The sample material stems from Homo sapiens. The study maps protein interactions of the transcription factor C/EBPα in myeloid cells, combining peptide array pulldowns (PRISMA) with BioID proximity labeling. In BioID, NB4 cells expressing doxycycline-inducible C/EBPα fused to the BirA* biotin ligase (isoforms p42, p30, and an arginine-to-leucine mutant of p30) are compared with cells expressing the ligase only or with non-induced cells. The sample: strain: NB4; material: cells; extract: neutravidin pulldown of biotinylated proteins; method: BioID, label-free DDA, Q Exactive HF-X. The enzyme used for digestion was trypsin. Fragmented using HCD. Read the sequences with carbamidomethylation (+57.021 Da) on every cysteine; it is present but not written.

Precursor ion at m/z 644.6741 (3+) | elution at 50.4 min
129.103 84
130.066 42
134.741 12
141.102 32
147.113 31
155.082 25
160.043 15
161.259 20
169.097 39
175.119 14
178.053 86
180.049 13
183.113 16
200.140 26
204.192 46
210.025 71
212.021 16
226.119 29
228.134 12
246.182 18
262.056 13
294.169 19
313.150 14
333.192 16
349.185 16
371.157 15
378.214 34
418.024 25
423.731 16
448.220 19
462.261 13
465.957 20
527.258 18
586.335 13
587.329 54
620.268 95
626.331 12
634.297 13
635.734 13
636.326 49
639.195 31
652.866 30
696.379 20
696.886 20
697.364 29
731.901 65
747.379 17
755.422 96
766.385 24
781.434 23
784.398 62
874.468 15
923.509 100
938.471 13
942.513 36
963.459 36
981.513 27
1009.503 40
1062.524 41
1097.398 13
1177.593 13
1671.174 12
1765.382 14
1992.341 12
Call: RSPDAVASPGAPAPAPAPFR (confidence 90%)
Mods: none
Formula: C86H134N26O25
Precursor error: -0.5 ppm
Explained intensity: 33%
Cleavages seen: 9 of 19
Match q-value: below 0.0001
From protein: Homeobox protein unc-4 homolog (UNCX, A6NJT0)
Neutral mass: 1931.000 Da
Order not shown by the fragments: R1-A5, P9-G10, P12-A13, P14-A15, P16-F19
Annotation:
ion	m/z
y1+	175.119
int(PGA)	226.119
y5++	294.169
int(ASPG)	313.150
b7++	349.185
int(SPDA)	371.157
y7++	378.214
y9++	462.261
b5+	527.258
y5+	587.329
b6+	626.331
b7+	697.364
y7+	755.422
b8-H2O+	766.385
b8+	784.398
y9+	923.509
b10+	938.471
a11+	981.513
b11+	1009.503
b13+	1177.593
Looks chimeric with: QVVSELAECVR [z=2] - b2+ 228.134, y5+ 634.297, y6+ 747.379, y8+ 963.459, y9+ 1062.524